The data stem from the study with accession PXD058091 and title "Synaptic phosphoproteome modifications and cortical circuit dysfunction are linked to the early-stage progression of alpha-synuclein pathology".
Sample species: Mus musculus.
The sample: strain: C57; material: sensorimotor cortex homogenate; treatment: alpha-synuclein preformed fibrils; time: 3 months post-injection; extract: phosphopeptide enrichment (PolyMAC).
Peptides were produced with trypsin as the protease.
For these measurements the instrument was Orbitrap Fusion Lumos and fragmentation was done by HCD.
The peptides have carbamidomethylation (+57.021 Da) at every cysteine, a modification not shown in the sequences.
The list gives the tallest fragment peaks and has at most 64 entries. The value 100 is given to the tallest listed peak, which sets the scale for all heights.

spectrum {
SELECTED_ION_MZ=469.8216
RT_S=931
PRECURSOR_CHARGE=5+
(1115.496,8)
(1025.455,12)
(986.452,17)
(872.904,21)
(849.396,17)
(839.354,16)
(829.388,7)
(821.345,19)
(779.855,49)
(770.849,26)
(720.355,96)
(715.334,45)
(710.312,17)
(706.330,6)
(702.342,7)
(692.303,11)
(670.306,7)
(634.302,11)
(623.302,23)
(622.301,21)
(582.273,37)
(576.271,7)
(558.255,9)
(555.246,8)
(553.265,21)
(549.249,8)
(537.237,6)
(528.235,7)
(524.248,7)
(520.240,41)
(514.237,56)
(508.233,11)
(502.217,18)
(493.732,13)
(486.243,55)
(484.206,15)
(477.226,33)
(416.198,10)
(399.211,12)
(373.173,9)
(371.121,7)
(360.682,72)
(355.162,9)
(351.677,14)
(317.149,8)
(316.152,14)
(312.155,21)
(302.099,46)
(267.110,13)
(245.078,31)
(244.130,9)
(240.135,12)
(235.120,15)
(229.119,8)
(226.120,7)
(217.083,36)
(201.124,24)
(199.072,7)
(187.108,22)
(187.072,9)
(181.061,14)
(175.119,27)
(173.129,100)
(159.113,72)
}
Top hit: SLDEGVSVEGEKEHEPHSSHR (almost certain)
Chemical formula: C96H149N31O38
Calculated mass: 2344.0680 Da
Species: Mus musculus
Marked peaks:
175.119 → y1
399.211 → y3
486.243 → y4
623.302 → y5
312.155 → y5²⁺
720.355 → y6
360.682 → y6²⁺
849.396 → y7
986.452 → y8
493.732 → y8²⁺
1115.496 → y9
558.255 → y9²⁺
622.301 → y10²⁺
715.334 → y12²⁺
477.226 → y12³⁺
779.855 → y13²⁺
520.240 → y13³⁺
829.388 → y14²⁺
553.265 → y14³⁺
872.904 → y15²⁺
582.273 → y15³⁺
634.302 → y17³⁺
201.124 → b2
316.152 → b3
502.217 → b5
702.342 → y6-H2O
351.677 → y6-H2O²⁺
416.198 → y7-H2O²⁺
549.249 → y9-H2O²⁺
706.330 → y12-H2O²⁺
770.849 → y13-H2O²⁺
484.206 → b5-H2O
670.306 → b7-H2O
173.129 → a2
159.113 → int(VS-CO)
187.072 → int(EG)
187.108 → int(VS)
217.083 → int(DE-CO)
226.120 → int(GVS-H2O)
229.119 → int(LD)
235.120 → int(PH)
244.130 → int(GVS)
245.078 → int(DE)
267.110 → int(EH)
302.099 → int(DEG)
373.173 → int(EGVS)
524.248 → int(EKEH)